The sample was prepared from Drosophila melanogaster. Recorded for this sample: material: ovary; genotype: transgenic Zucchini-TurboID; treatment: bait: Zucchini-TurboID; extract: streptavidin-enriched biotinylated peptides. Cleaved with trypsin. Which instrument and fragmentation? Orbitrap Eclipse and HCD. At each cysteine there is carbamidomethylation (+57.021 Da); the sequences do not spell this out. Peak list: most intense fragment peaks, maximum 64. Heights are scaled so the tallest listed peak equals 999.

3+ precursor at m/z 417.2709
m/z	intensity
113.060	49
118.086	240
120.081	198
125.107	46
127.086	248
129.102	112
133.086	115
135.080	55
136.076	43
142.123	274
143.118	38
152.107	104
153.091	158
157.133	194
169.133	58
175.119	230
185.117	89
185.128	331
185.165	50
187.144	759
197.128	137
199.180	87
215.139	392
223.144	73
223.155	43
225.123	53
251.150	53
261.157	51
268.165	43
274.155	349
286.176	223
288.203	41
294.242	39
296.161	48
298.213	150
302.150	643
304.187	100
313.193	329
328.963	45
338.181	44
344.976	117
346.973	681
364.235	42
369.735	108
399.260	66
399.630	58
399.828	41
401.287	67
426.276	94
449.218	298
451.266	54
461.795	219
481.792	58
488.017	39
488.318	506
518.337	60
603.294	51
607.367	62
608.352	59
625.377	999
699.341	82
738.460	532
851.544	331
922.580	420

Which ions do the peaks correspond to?
175.119 y1; 288.203 y2; 401.287 y3; 488.318 y4; 625.377 y5; 313.193 y5 2+; 738.460 y6; 369.735 y6 2+; 851.544 y7; 426.276 y7 2+; 922.580 y8; 461.795 y8 2+; 518.337 y9 2+; 215.139 b2; 399.260 b4; 607.367 y5-H2O; 608.352 y5-NH3; 304.187 y5-H2O 2+; 197.128 b2-H2O; 187.144 a2; 157.133 LA-CO internal; 185.128 LA internal; 223.155 IH-CO internal; 251.150 IH internal; 268.165 TLA-H2O internal; 286.176 TLA internal; 298.213 LAL internal; 338.181 IHS internal; 364.235 LIH internal; 451.266 LIHS internal

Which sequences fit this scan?
LTLALIHSLLR (confident, 99%)

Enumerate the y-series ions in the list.
y1, y2, y3, y4, y5, y6, y7, y8 and y9.

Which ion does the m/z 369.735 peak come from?
m/z 369.735 is y6 2+: the last 6 residues (IHSLLR), charge 2+.

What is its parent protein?
Probable ubiquitin carboxyl-terminal hydrolase FAF (faf, P55824), residues 320 to 330.

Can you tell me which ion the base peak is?
Identity of m/z 625.377: y5 - the last 5 residues (HSLLR), charge 1+.